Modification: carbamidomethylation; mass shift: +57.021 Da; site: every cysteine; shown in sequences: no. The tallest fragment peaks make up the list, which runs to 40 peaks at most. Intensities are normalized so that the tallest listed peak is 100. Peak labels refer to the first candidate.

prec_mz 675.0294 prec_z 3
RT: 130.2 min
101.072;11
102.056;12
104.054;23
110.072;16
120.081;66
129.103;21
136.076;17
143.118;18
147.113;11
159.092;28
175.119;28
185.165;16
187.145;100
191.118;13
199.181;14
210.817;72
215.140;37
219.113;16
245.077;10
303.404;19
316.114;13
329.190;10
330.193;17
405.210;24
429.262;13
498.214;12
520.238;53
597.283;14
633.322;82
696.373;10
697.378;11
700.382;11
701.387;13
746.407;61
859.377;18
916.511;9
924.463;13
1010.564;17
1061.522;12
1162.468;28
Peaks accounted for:
| m/z | ion |
|---|---|
| 147.113 | y1 +K |
| 1010.564 | y10 |
| 215.140 | b2 +TL |
| 129.103 | y1-H2O |
| 187.145 | a2 |
| 102.056 | imm E |
| 110.072 | imm H |
Sequence: TLADEVGIDVGSHIAVDLAK (60%)
Precursor neutral mass: 2022.066 Da

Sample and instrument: This one is from Drosophila melanogaster. Digestion enzyme: trypsin. Ion dissociation was performed by HCD.